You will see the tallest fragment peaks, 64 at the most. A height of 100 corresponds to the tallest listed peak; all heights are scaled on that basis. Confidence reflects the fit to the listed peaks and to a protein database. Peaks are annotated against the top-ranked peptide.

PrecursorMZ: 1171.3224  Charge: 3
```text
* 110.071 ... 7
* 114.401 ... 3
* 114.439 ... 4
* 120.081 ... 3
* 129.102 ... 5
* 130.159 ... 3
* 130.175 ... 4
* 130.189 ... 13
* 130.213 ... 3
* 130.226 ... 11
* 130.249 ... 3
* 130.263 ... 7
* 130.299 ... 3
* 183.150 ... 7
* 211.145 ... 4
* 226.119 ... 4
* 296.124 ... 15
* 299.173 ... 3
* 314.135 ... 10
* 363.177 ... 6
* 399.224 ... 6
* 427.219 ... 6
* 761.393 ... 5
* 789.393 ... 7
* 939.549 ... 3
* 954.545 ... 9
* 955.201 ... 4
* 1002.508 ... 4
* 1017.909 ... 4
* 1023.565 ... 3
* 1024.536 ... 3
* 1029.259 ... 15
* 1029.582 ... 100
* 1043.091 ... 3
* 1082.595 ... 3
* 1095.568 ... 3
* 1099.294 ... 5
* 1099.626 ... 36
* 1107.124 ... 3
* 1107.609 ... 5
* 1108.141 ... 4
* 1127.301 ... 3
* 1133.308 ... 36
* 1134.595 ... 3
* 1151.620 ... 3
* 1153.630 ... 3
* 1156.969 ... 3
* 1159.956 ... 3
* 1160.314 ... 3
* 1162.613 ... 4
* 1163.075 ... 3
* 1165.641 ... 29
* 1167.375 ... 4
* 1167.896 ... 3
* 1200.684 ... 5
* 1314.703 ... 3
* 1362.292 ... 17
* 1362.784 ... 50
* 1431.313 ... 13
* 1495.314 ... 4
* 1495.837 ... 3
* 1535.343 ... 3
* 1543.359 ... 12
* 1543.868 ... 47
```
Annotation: imm. H (110.07), b3-H2O (296.12), b3 (314.14), a4 (399.22), b4 (427.22), a7 (761.39), b7 (789.39), y19++ (1043.09), b10-H2O (1095.57), y29+++ (1099.29), precursor-NH3+++ (1165.64), y24++ (1362.29), y24++ M+1 (1362.78), y27++ (1543.36)
Best hit: DTPIPQHPNLWKAHRPTLESIAASIRHLLSI
Confidence: 0.60
Neutral mass: 3510.945 Da

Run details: Organism of origin: Akkermansia muciniphila ATCC BAA-835. Conditions of this sample: strain: MucT (ATCC BAA-835); material: cells; medium: basal medium; treatment: vehicle control; time: 12 h. Digestion enzyme: trypsin. Note that the data were acquired on Orbitrap Exploris 480 with HCD fragmentation.